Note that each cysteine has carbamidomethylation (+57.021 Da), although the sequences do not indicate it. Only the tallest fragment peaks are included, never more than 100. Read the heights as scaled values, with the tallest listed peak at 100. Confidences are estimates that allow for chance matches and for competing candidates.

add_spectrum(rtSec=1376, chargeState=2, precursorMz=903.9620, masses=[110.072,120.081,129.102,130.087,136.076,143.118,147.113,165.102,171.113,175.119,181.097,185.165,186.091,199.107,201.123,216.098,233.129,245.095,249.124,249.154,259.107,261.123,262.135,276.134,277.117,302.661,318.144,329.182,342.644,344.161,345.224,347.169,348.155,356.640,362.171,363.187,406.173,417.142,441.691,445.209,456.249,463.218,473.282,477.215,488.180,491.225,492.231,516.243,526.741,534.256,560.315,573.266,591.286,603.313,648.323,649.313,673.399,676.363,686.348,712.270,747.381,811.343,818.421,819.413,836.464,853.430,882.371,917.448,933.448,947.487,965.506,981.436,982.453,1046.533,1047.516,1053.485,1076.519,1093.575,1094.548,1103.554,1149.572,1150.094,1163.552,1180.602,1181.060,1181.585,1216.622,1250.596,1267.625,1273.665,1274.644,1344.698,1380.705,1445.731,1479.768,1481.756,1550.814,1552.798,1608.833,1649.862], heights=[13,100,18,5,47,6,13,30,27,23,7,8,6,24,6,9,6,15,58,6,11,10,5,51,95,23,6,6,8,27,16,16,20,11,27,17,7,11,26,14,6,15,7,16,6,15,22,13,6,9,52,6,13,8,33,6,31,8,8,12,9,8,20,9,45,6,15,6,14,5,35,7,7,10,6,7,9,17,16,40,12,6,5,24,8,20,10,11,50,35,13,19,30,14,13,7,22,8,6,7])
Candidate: TPYTAGLGLDAVGVETDK (secure, 99%)
Calculated monoisotopic mass: 1805.9047 Da | Error: +2.6 ppm | Cleavages seen: 17 of 17 | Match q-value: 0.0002 | Species: Brachypodium distachyon | Residues the ladder does not order: none
Assigned peaks:
y1-H2O 129.102
y1-NH3 130.087
Y immonium 136.076
y1 147.113
a2 171.113
b2-H2O 181.097
b2 199.107
y2 262.135
b3-H2O 344.161
b3 362.171
y3 363.187
b4-H2O 445.209
b4 463.218
y4 492.231
b5-H2O 516.243
b5 534.256
b6-H2O 573.266
b6 591.286
internal PYTAGL 603.313
y6 648.323
b7-H2O 686.348
y7 747.381
y8 818.421
y17++ 853.430
y9 933.448
y10 1046.533
y11 1103.554
b13 1216.622
y13 1273.665
y14 1344.698
y15 1445.731
y16 1608.833

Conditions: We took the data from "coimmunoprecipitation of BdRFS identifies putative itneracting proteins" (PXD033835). The analysed material came from Brachypodium distachyon. Sample conditions: material: leaf; health: healthy; extract: co-immunoprecipitation eluate, in-gel trypsin digest. Cleaved with trypsin. Instrument used: Q Exactive HF. Fragmentation used: HCD.